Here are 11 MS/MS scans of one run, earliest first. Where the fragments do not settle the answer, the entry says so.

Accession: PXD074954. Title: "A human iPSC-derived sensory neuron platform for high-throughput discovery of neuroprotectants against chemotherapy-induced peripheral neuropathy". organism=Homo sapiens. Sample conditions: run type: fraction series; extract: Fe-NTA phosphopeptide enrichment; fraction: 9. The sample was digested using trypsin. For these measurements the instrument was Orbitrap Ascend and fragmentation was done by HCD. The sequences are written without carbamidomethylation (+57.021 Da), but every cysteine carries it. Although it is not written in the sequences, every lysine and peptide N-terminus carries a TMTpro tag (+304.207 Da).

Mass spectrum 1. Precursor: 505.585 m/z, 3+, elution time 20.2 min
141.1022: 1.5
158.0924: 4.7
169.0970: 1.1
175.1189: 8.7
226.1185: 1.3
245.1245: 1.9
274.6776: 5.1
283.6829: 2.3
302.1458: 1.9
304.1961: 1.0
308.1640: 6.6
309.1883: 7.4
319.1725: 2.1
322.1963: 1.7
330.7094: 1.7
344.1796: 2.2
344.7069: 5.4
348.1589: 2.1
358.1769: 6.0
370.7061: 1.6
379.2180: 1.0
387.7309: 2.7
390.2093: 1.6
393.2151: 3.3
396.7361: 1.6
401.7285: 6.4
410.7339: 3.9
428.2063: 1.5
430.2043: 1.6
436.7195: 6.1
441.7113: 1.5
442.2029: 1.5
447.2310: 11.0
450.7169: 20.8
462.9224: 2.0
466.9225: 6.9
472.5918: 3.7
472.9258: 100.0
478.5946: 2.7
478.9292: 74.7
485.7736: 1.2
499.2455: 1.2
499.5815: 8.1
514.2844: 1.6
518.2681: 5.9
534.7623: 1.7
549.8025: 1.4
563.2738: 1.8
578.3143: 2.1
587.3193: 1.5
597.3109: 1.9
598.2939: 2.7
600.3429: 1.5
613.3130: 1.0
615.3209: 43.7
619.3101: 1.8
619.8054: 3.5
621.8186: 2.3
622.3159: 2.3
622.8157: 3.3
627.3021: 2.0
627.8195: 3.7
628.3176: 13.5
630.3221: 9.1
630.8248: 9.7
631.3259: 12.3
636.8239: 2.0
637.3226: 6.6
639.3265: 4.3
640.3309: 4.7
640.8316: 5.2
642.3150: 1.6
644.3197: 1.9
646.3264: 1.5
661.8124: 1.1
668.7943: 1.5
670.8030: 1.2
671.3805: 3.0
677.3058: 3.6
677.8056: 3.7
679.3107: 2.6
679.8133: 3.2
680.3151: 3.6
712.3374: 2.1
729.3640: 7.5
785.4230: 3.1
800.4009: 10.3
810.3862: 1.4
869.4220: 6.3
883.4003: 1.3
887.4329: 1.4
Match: SRS[+79.9663]ANPAGAGSR [55%]; else S[+79.9663]RSANPAGAGSR [45%]
Annotation for the leading candidate: 175.12 [y1] | 319.17 [y3] | 390.21 [y4] | 447.23 [y5] | 518.27 [y6] | 615.32 [y7] | 308.16 [y7 2+] | 729.36 [y8] | 800.40 [y9] | 274.68 [b2 2+] | 358.18 [b3 2+] | 450.72 [b5 2+] | 499.25 [b6 2+] | 534.76 [b7 2+] | 563.27 [b8 2+] | 627.30 [b10 2+] | 158.09 [y1-NH3] | 245.12 [y2-NH3] | 302.15 [y3-NH3] | 430.20 [y5-NH3] | 597.31 [y7-H2O] | 598.29 [y7-NH3] | 712.34 [y8-NH3] | 869.42 [y10-H3PO4] | 309.19 [b3-H3PO4 2+] | 344.71 [b4-H3PO4 2+] | 883.40 [b5-NH3] | 401.73 [b5-H3PO4 2+] | 441.71 [b5-H2O 2+] | 442.20 [b5-NH3 2+] | 485.77 [b7-H3PO4 2+] | 514.28 [b8-H3PO4 2+] | 549.80 [b9-H3PO4 2+] | 578.31 [b10-H3PO4 2+] | 661.81 [b11-H2O 2+] | 472.93 [precursor-H3PO4 3+] | 499.58 [precursor-H2O 3+] | 141.10 [int PA-CO] | 169.10 [int PA] | 226.12 [int PAG]

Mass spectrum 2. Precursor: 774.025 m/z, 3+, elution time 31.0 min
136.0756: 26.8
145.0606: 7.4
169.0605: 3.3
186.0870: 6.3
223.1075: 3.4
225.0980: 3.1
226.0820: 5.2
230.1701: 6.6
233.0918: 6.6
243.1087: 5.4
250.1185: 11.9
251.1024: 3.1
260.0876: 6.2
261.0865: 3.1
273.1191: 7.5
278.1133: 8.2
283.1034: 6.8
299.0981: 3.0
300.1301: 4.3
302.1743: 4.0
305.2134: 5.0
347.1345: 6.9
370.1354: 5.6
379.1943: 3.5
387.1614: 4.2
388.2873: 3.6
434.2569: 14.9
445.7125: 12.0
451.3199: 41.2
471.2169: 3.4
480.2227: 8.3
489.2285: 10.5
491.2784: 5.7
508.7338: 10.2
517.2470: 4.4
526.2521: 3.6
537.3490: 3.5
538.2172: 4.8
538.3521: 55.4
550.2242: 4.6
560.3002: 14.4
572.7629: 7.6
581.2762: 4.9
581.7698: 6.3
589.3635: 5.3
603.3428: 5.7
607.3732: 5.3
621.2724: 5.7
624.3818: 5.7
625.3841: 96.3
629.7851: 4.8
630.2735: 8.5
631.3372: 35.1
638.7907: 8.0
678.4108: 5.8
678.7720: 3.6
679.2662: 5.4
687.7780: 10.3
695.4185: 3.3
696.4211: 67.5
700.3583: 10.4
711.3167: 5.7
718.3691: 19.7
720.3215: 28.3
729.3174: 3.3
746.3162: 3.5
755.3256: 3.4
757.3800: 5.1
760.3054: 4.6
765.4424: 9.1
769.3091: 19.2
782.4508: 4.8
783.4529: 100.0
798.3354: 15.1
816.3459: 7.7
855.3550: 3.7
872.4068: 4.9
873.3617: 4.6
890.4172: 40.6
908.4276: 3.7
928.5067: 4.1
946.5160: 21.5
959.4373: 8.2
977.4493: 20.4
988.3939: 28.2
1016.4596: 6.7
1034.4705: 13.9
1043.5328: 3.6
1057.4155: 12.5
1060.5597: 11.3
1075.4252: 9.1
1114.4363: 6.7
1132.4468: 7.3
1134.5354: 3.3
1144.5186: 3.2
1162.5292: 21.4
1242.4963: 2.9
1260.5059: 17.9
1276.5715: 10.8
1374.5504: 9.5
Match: EGS[+79.9663]ASGDSGQNYSASSK [99%]
Modifications: phosphorylation on S3; Matched intensity: 73%; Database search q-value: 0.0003
Annotation: 451.32 [y1] | 538.35 [y2] | 625.38 [y3] | 696.42 [y4] | 783.45 [y5] | 946.52 [y6] | 1060.56 [y7] | 434.26 [b1] | 491.28 [b2] | 729.32 [b4] | 816.35 [b5] | 873.36 [b6] | 988.39 [b7] | 1075.43 [b8] | 1132.45 [b9] | 1260.51 [b10] | 1374.55 [b11] | 607.37 [y3-H2O] | 678.41 [y4-H2O] | 765.44 [y5-H2O] | 928.51 [y6-H2O] | 1043.53 [y7-NH3] | 560.30 [b3-H3PO4] | 631.34 [b4-H3PO4] | 718.37 [b5-H3PO4] | 798.34 [b5-H2O] | 855.36 [b6-H2O] | 890.42 [b7-H3PO4] | 977.45 [b8-H3PO4] | 1057.42 [b8-H2O] | 1034.47 [b9-H3PO4] | 1114.44 [b9-H2O] | 1162.53 [b10-H3PO4] | 1242.50 [b10-H2O] | 1276.57 [b11-H3PO4] | 145.06 [int SG] | 186.09 [int GQ] | 223.11 [int YS-CO] | 233.09 [int YS-H2O] | 243.11 [int QN] | 250.12 [int NY-CO] | 251.10 [int YS] | 260.09 [int SGD] | 273.12 [int SGQ] | 278.11 [int NY] | 300.13 [int GQN] | 387.16 [int SGQN] | 136.08 [Imm-Y] | 305.21 [whole tag]

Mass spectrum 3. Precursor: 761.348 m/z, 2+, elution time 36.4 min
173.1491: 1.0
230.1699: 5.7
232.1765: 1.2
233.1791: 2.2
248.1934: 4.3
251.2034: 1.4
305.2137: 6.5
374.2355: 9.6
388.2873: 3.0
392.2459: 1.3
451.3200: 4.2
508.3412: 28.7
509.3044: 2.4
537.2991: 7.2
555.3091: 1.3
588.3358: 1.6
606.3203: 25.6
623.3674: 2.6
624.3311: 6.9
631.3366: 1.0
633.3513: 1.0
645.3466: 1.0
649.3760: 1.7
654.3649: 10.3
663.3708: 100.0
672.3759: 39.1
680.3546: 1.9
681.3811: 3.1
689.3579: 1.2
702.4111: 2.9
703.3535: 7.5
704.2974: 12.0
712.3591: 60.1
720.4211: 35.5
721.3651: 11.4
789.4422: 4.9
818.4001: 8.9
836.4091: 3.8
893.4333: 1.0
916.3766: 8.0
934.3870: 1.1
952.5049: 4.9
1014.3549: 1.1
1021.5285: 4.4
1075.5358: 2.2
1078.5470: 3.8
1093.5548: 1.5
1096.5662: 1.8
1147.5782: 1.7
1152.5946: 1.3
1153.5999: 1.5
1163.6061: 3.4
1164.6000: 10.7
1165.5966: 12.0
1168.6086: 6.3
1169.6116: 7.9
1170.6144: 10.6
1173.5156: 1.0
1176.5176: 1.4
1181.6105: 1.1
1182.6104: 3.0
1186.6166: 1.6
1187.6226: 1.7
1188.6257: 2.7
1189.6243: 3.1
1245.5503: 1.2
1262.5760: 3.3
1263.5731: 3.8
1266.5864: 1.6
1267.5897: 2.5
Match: S[+79.9663]YS[+79.9663]PDGK [99%]
Modifications: phosphorylation on S1 and phosphorylation on S3; Matched intensity: 33%; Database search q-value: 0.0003
Annotation: 451.32 [y1] | 508.34 [y2] | 623.37 [y3] | 720.42 [y4] | 1014.35 [b5] | 702.41 [y4-H2O] | 789.44 [y5-H3PO4] | 952.50 [y6-H3PO4] | 537.30 [b2-H3PO4] | 704.30 [b3-H3PO4] | 916.38 [b5-H3PO4] | 712.36 [precursor-H3PO4 2+] | 305.21 [whole tag]

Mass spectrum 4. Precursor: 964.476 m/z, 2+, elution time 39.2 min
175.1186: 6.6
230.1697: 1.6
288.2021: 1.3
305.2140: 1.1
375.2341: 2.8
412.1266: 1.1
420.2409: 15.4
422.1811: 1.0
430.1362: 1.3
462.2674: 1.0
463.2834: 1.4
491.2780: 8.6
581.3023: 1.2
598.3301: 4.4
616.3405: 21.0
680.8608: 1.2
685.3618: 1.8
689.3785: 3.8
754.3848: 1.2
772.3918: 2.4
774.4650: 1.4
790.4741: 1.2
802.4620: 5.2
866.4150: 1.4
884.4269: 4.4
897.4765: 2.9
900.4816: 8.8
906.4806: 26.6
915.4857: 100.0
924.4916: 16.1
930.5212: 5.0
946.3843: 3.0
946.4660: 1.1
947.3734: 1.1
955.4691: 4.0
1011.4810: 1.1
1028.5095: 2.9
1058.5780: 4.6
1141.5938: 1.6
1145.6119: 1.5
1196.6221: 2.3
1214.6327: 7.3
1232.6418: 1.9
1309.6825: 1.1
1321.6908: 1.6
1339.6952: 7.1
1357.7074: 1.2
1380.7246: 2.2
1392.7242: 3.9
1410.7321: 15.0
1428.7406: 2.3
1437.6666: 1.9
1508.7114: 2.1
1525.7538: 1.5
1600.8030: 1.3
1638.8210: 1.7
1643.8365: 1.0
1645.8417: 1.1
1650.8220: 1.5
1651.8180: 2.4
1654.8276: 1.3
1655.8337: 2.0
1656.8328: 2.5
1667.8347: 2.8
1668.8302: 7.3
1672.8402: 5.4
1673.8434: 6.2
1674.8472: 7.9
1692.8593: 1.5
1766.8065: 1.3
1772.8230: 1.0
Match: DAPTIQQSS[+79.9663]PGSSLR [99%]
Modifications: phosphorylation on S9; Matched intensity: 62%; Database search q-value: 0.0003
Annotation: 175.12 [y1] | 288.20 [y2] | 375.23 [y3] | 462.27 [y4] | 616.34 [y6] | 1437.67 [y13] | 1508.71 [y14] | 420.24 [b1] | 491.28 [b2] | 689.38 [b4] | 802.46 [b5] | 930.52 [b6] | 1058.58 [b7] | 1145.61 [b8] | 598.33 [y6-H2O] | 685.36 [y7-H3PO4] | 772.39 [y8-H3PO4] | 1028.51 [y10-H3PO4] | 1141.59 [y11-H3PO4] | 1339.70 [y13-H3PO4] | 1410.73 [y14-H3PO4] | 1214.63 [b9-H3PO4] | 463.28 [a2] | 774.47 [a5] | 915.49 [precursor-H3PO4 2+] | 955.47 [precursor-H2O 2+] | 305.21 [whole tag]

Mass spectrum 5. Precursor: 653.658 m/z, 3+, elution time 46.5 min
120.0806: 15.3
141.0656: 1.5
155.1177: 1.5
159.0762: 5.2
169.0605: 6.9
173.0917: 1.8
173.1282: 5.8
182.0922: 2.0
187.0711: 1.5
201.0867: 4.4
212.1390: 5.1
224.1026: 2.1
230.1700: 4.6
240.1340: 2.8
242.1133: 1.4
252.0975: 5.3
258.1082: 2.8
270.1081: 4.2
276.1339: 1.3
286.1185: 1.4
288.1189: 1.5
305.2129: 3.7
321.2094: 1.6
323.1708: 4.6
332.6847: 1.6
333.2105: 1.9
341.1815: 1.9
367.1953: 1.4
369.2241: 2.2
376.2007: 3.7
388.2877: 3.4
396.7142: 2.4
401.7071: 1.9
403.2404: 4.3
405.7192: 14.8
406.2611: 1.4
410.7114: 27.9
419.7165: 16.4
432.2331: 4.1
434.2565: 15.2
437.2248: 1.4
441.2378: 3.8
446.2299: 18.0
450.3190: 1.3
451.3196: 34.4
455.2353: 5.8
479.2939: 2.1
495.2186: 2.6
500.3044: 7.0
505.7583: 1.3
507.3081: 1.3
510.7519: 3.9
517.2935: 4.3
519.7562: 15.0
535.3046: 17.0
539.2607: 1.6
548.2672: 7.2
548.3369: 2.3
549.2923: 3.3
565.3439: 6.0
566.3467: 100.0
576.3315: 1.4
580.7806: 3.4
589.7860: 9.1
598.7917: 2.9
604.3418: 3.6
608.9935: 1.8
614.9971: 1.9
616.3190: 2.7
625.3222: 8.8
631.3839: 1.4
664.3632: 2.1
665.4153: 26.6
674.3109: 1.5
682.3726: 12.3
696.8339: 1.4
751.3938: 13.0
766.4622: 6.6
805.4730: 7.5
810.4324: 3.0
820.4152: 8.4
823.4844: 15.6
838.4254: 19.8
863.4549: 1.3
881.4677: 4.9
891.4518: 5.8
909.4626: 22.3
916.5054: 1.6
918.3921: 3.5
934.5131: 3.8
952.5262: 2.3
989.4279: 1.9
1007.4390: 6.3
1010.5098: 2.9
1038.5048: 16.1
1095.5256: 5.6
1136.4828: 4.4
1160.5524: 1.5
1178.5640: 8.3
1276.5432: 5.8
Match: ETFS[+79.9663]SAEGTVDK [95%]
Modifications: phosphorylation on S4; Matched intensity: 59%
Annotation: 451.32 [y1] | 566.35 [y2] | 665.42 [y3] | 333.21 [y3 2+] | 766.46 [y4] | 823.48 [y5] | 952.53 [y6] | 434.26 [b1] | 535.30 [b2] | 682.37 [b3] | 1007.44 [b6] | 1136.48 [b7] | 548.34 [y2-H2O] | 805.47 [y5-H2O] | 403.24 [y5-H2O 2+] | 934.51 [y6-H2O] | 517.29 [b2-H2O] | 664.36 [b3-H2O] | 751.39 [b4-H3PO4] | 838.43 [b5-H3PO4] | 918.39 [b5-H2O] | 909.46 [b6-H3PO4] | 989.43 [b6-H2O] | 1038.50 [b7-H3PO4] | 1095.53 [b8-H3PO4] | 1276.54 [b9-H2O] | 406.26 [a1] | 507.31 [a2] | 141.07 [int SA-H2O] | 159.08 [int SA] | 169.06 [int EG-H2O] | 173.09 [int AE-CO] | 187.07 [int EG] | 201.09 [int AE] | 258.11 [int AEG] | 270.11 [int SAE-H2O] | 288.12 [int SAE] | 120.08 [Imm-F] | 305.21 [whole tag]

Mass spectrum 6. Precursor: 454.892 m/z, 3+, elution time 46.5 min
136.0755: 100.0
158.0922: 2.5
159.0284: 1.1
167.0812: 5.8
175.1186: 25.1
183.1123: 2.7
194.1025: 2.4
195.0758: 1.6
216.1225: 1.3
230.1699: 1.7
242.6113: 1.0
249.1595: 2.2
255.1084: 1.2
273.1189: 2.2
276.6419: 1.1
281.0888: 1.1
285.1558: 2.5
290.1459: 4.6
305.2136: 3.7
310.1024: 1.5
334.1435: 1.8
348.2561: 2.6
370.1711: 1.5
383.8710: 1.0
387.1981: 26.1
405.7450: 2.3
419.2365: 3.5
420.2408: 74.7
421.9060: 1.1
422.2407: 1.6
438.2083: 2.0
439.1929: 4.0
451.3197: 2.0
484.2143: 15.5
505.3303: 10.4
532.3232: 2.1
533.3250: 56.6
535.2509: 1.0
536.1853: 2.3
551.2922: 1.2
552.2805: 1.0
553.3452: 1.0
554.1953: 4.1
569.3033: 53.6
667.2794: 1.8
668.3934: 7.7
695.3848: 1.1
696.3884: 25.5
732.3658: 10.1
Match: DIYLS[+79.9663]PDR [99%]
Modifications: phosphorylation on S5; Matched intensity: 87%; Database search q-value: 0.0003
Annotation: 175.12 [y1] | 290.15 [y2] | 387.20 [y3] | 194.10 [y3 2+] | 554.20 [y4] | 667.28 [y5] | 334.14 [y5 2+] | 420.24 [b1] | 533.33 [b2] | 696.39 [b3] | 158.09 [y1-NH3] | 273.12 [y2-NH3] | 370.17 [y3-NH3] | 536.19 [y4-H2O] | 569.30 [y5-H3PO4] | 285.16 [y5-H3PO4 2+] | 732.37 [y6-H3PO4] | 505.33 [a2] | 668.39 [a3] | 281.09 [int LS[+79.9663]] | 136.08 [Imm-Y] | 305.21 [whole tag]

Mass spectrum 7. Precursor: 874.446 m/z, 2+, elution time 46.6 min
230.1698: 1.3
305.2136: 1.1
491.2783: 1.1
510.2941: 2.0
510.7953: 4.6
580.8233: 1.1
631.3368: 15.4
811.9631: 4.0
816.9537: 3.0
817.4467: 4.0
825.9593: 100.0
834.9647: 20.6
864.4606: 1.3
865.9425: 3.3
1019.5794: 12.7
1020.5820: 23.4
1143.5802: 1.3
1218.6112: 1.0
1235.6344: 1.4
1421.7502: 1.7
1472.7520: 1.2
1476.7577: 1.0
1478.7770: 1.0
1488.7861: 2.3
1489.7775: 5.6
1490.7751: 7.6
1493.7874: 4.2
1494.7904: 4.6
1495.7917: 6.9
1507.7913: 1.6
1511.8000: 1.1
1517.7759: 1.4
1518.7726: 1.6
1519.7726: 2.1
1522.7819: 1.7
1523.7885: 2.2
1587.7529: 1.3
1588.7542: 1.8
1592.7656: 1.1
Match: GEGT[+79.9663]PREEGK [60%]
Annotation: 1019.58 [y6] | 510.29 [y6 2+] | 491.28 [b2] | 631.34 [b4-H3PO4] | 865.94 [precursor-NH3 2+] | 305.21 [whole tag]

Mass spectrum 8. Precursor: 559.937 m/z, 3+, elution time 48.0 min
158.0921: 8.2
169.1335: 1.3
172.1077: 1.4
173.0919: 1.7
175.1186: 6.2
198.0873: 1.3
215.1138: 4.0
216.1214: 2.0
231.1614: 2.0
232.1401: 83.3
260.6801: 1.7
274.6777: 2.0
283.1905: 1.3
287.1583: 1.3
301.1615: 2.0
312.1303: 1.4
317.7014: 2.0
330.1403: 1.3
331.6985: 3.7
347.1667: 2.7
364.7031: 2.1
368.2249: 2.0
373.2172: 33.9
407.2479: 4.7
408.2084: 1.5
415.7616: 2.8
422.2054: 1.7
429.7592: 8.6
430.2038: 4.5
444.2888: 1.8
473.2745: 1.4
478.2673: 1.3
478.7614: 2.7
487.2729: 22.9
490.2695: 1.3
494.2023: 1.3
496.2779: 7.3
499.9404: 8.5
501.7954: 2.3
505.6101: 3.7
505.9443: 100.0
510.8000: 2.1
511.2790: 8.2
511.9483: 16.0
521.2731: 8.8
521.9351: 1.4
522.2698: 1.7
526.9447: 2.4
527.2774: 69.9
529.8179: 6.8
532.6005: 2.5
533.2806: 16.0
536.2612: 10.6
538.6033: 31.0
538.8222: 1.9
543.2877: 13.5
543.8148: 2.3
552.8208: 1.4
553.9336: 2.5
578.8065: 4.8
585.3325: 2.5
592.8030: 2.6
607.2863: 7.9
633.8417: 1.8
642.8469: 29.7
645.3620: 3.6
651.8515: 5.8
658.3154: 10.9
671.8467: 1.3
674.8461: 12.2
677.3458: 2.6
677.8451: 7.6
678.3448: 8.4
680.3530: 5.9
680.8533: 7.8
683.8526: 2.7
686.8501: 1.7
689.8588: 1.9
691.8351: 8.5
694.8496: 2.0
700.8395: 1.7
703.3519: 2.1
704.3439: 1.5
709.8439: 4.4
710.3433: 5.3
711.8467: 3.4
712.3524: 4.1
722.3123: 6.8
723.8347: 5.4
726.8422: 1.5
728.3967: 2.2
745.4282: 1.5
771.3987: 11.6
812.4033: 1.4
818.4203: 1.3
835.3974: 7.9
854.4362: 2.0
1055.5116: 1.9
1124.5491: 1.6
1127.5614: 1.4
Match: RSNT[+79.9663]LDIM[+15.9949]DGR [99%]
Modifications: phosphorylation on T4 and oxidation on M8; Matched intensity: 52%; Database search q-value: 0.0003
Annotation: 175.12 [y1] | 232.14 [y2] | 347.17 [y3] | 494.20 [y4] | 607.29 [y5] | 722.31 [y6] | 835.40 [y7] | 231.16 [b1 2+] | 274.68 [b2 2+] | 331.70 [b3 2+] | 422.21 [b4 2+] | 536.26 [b6 2+] | 592.80 [b7 2+] | 723.83 [b9 2+] | 158.09 [y1-NH3] | 215.11 [y2-NH3] | 330.14 [y3-NH3] | 430.20 [y4-CH4SO] | 543.29 [y5-CH4SO] | 658.32 [y6-CH4SO] | 771.40 [y7-CH4SO] | 645.36 [b3-NH3] | 745.43 [b4-H3PO4] | 373.22 [b4-H3PO4 2+] | 429.76 [b5-H3PO4 2+] | 487.27 [b6-H3PO4 2+] | 543.81 [b7-H3PO4 2+] | 674.85 [b9-H3PO4 2+] | 703.35 [b10-H3PO4 2+] | 527.28 [precursor-H3PO4 3+] | 538.60 [precursor-CH4SO 3+] | 553.93 [precursor-H2O 3+]

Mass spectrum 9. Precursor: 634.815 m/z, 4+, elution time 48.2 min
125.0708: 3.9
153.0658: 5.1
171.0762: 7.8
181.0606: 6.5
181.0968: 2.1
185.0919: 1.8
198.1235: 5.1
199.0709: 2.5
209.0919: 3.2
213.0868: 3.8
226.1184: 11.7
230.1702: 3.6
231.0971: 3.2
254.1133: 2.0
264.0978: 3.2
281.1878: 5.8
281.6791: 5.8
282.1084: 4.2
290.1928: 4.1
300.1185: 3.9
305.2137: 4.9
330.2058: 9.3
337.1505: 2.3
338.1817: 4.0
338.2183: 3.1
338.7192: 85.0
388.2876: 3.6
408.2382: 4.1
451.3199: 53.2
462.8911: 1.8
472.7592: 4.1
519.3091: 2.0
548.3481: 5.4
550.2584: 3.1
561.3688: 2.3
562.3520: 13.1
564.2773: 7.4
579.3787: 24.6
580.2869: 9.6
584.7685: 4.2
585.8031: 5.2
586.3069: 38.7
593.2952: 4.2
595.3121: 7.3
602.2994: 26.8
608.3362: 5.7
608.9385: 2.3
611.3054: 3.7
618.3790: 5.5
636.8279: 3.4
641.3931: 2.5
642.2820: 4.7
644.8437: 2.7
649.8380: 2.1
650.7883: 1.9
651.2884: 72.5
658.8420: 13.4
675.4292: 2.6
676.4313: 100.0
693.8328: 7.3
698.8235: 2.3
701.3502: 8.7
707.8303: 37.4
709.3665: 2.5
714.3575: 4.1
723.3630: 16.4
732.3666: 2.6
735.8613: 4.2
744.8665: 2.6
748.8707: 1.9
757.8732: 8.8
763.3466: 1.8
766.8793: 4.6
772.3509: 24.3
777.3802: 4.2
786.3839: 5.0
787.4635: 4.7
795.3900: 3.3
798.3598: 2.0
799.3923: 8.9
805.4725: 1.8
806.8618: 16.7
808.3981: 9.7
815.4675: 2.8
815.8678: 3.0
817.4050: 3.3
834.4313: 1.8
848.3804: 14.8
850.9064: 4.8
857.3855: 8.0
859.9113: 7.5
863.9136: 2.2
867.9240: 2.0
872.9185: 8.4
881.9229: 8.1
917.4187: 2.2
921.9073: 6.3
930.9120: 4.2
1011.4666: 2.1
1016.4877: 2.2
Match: SRPTS[+79.9663]EGSDIESTEPQK [60%]; else SRPT[+79.9663]SEGSDIESTEPQK [30%]
Annotation for the leading candidate: 451.32 [y1] | 579.38 [y2] | 290.19 [y2 2+] | 676.43 [y3] | 338.72 [y3 2+] | 805.47 [y4] | 548.35 [b2] | 550.26 [b7 2+] | 651.29 [b9 2+] | 707.83 [b10 2+] | 772.35 [b11 2+] | 815.87 [b12 2+] | 930.91 [b14 2+] | 561.37 [y2-H2O] | 562.35 [y2-NH3] | 281.68 [y2-NH3 2+] | 330.21 [y3-NH3 2+] | 787.46 [y4-H2O] | 815.47 [b5-H3PO4] | 408.24 [b5-H3PO4 2+] | 472.76 [b6-H3PO4 2+] | 584.77 [b8-H2O 2+] | 602.30 [b9-H3PO4 2+] | 642.28 [b9-H2O 2+] | 658.84 [b10-H3PO4 2+] | 698.82 [b10-H2O 2+] | 723.36 [b11-H3PO4 2+] | 763.35 [b11-H2O 2+] | 766.88 [b12-H3PO4 2+] | 806.86 [b12-H2O 2+] | 817.41 [b13-H3PO4 2+] | 857.39 [b13-H2O 2+] | 881.92 [b14-H3PO4 2+] | 921.91 [b14-H2O 2+] | 198.12 [int PQ-CO] | 213.09 [int TE-H2O] | 226.12 [int PQ] | 231.10 [int TE] | 305.21 [whole tag]

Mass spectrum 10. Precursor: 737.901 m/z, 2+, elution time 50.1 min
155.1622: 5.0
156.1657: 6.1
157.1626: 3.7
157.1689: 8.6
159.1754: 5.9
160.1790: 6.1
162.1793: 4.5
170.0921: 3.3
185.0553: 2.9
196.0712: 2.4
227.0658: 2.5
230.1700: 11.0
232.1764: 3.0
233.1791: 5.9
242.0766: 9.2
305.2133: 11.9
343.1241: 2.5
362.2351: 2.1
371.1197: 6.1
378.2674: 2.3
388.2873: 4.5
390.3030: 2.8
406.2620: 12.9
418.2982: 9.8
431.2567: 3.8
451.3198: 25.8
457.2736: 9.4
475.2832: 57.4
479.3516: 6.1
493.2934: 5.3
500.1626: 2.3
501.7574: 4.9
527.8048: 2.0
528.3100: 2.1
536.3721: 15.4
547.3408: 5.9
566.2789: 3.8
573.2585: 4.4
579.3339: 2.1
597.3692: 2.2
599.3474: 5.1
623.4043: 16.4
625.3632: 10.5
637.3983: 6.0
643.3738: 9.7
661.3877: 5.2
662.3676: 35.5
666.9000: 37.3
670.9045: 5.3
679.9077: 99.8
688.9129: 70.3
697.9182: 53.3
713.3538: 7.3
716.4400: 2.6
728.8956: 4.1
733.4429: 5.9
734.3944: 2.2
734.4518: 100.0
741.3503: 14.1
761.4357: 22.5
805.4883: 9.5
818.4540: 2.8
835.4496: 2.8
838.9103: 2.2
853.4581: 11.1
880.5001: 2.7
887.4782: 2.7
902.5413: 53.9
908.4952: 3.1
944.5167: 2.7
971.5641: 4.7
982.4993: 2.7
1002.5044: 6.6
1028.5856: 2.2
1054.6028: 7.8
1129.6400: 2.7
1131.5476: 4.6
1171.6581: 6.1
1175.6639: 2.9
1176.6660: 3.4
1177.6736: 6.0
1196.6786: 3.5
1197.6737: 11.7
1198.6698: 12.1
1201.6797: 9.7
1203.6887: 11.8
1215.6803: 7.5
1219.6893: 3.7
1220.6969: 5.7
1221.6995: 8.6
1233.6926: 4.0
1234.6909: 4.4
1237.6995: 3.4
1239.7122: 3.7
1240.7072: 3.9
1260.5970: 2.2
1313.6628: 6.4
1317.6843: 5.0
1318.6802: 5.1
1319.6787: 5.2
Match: TS[+79.9663]PAPWK [99%]
Modifications: phosphorylation on S2; Matched intensity: 37%; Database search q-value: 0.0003
Annotation: 451.32 [y1] | 637.40 [y2] | 734.45 [y3] | 805.49 [y4] | 902.54 [y5] | 406.26 [b1] | 573.26 [b2] | 741.35 [b4] | 716.44 [y3-H2O] | 971.56 [y6-H3PO4] | 475.28 [b2-H3PO4] | 643.37 [b4-H3PO4] | 378.27 [a1] | 713.35 [a4] | 688.91 [precursor-H3PO4 2+] | 728.90 [precursor-H2O 2+] | 305.21 [whole tag]

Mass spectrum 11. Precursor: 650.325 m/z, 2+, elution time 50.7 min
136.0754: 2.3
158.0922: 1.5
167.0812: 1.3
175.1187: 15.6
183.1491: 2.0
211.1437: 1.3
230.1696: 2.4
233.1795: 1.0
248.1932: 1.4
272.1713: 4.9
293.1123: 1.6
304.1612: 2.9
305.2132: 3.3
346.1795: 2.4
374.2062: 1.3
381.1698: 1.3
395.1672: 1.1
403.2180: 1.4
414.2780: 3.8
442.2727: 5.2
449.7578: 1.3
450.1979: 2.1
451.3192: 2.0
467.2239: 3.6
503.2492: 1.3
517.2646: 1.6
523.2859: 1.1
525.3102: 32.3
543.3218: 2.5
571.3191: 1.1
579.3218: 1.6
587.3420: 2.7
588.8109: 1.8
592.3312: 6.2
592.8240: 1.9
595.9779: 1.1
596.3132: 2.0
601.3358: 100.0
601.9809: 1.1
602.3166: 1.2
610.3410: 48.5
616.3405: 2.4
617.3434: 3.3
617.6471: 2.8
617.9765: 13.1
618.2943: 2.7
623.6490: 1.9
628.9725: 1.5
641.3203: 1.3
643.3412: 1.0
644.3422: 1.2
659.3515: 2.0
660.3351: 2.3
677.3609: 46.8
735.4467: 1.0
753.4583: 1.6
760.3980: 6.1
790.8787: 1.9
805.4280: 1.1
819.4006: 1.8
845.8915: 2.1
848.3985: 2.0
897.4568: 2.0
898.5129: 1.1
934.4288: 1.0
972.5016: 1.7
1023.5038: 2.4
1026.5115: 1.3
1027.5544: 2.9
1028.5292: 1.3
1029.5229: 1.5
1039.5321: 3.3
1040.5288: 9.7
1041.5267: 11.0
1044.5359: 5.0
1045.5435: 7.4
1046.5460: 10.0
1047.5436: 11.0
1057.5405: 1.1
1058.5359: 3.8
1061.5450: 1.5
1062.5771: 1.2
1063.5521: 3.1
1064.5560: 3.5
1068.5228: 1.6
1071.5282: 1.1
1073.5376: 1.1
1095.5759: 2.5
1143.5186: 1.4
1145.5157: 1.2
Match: HT[+79.9663]PLYER [99%]
Modifications: phosphorylation on T2; Matched intensity: 52%; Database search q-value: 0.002
Annotation: 175.12 [y1] | 304.16 [y2] | 467.22 [y3] | 677.36 [y5] | 442.27 [b1] | 158.09 [y1-NH3] | 450.20 [y3-NH3] | 659.35 [y5-H2O] | 660.34 [y5-NH3] | 760.40 [y6-H3PO4] | 525.31 [b2-H3PO4] | 735.45 [b4-H3PO4] | 898.51 [b5-H3PO4] | 449.76 [b5-H3PO4 2+] | 1027.55 [b6-H3PO4] | 414.28 [a1] | 601.34 [precursor-H3PO4 2+] | 641.32 [precursor-H2O 2+] | 183.15 [int PL-CO] | 211.14 [int PL] | 293.11 [int YE] | 374.21 [int PLY] | 503.25 [int PLYE] | 136.08 [Imm-Y] | 305.21 [whole tag]